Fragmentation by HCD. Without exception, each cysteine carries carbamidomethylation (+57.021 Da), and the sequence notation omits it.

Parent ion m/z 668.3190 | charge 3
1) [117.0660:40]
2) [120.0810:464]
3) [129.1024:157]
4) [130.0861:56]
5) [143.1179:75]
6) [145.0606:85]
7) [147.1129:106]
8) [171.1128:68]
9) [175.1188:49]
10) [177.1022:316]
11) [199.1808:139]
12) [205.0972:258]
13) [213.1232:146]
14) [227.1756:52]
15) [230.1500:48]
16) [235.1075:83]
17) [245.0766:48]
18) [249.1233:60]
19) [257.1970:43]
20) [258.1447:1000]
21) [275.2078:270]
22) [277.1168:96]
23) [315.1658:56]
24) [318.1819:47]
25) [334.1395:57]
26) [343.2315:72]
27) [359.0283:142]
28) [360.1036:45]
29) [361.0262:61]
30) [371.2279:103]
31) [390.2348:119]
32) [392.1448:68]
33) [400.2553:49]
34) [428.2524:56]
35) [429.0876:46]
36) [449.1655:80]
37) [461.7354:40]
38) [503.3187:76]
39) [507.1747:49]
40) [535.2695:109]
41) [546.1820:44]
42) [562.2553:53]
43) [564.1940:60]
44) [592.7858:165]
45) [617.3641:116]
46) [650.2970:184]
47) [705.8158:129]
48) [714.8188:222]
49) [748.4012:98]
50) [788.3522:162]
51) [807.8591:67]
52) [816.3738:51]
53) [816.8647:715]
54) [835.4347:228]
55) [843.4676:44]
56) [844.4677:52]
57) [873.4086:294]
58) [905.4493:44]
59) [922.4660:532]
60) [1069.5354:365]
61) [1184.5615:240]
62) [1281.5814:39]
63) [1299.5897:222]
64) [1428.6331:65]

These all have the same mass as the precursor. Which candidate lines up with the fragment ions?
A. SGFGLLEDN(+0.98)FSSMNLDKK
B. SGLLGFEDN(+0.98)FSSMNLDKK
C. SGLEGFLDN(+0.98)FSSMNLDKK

Chosen: B (SGLLGFEDN(+0.98)FSSMNLDKK).

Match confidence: confident
Fragment annotation: {"a2": 117.0660, "F immonium": 120.0810, "y1-H2O": 129.1024, "y1-NH3": 130.0861, "int(GL-CO)": 143.1179, "b2": 145.0606, "y1": 147.1129, "int(GL)": 171.1128, "int(GF-CO)": 177.1022, "int(LL-CO)": 199.1808, "int(GF)": 205.0972, "int(LL)": 227.1756, "a3": 230.1500, "int(FS)": 235.1075, "int(ED)": 245.0766, "int(FE-CO)": 249.1233, "y2-H2O": 257.1970, "b3": 258.1447, "y2": 275.2078, "int(FE)": 277.1168, "int(LGF)": 318.1819, "int(GFE)": 334.1395, "a4": 343.2315, "int(EDN(+0.98))": 360.1036, "b4": 371.2279, "y3": 390.2348, "int(FED)": 392.1448, "a5": 400.2553, "b5": 428.2524, "int(GFED)": 449.1655, "y8^2+": 461.7354, "y4": 503.3187, "int(FEDN(+0.98))": 507.1747, "y9^2+": 535.2695, "y10^2+": 592.7858, "y5": 617.3641, "y11^2+": 650.2970, "y12-H2O^2+": 705.8158, "y12^2+": 714.8188, "y6": 748.4012, "y13^2+": 788.3522, "y14-H2O^2+": 807.8591, "y14^2+": 816.8647, "y7": 835.4347, "y15^2+": 873.4086, "y8": 922.4660, "y9": 1069.5354, "y10": 1184.5615, "y11-H2O": 1281.5814, "y11": 1299.5897, "y12": 1428.6331}